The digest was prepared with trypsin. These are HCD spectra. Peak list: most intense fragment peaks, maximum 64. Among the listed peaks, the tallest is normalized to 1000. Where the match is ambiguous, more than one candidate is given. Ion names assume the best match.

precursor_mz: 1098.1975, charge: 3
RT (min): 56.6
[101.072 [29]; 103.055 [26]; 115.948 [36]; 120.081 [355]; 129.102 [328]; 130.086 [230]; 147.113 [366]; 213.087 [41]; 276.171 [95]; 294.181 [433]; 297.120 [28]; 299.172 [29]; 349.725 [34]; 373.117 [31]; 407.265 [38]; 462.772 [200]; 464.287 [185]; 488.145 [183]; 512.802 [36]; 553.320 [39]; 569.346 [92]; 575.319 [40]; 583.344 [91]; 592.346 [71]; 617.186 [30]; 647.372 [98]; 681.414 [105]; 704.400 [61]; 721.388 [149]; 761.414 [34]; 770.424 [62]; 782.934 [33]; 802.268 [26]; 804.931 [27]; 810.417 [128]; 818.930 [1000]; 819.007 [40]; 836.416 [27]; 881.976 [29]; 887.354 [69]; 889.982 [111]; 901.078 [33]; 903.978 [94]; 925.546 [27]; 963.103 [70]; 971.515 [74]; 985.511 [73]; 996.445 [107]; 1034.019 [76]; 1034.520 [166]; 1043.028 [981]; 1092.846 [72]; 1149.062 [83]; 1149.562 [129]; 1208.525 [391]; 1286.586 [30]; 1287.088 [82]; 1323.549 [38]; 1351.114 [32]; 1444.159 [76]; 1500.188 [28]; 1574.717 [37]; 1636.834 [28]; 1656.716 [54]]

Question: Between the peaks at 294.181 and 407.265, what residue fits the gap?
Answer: Between the peaks lies a gap of 113.084, matching leucine or isoleucine (L/I), for which the residue mass is 113.084.

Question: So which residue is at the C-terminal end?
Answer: Lysine, i.e. K.

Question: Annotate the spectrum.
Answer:
147.113,y1
294.181,y2
407.265,y3
464.287,y4
592.346,y5
721.388,y6
836.416,y7
996.445,y8
1208.525,y10
1323.549,y11
1656.716,y14
349.725,b6++
462.772,b8++
583.344,b11++
647.372,b12++
704.400,b13++
761.414,b14++
818.930,b15++
903.978,b17++
985.511,b18++
1043.028,b19++
1149.062,b21++
1286.586,b23++
1351.114,b24++
1500.188,b27++
129.102,y1-H2O
130.086,y1-NH3
276.171,y2-H2O
575.319,y5-NH3
553.320,b5-NH3
681.414,b6-NH3
810.417,b15-NH3++
1034.019,b19-H2O++
1034.520,b19-NH3++
213.087,int(DP)
299.172,int(QGL)
373.117,int(PDC(cam))
488.145,int(DPDC(cam))
617.186,int(PDC(cam)DE)
101.072,Q immonium
120.081,F immonium
1149.562,b21++ 13C
1287.088,b23++ 13C

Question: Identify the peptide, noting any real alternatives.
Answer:
  SGRRIKPEGAIQNNDGLYDPDC(cam)DEQGLFK | 0.99

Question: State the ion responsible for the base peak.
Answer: Ion: b15++. m/z: 818.930. Corresponds to the first 15 residues (SGRRIKPEGAIQNND), charge 2+.

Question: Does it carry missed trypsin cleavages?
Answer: 2, on the C-terminal side of R3 and R4.

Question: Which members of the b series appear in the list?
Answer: b6, b8, b11, b12, b13, b14, b15, b17, b18, b19, b21, b23, b24 and b27.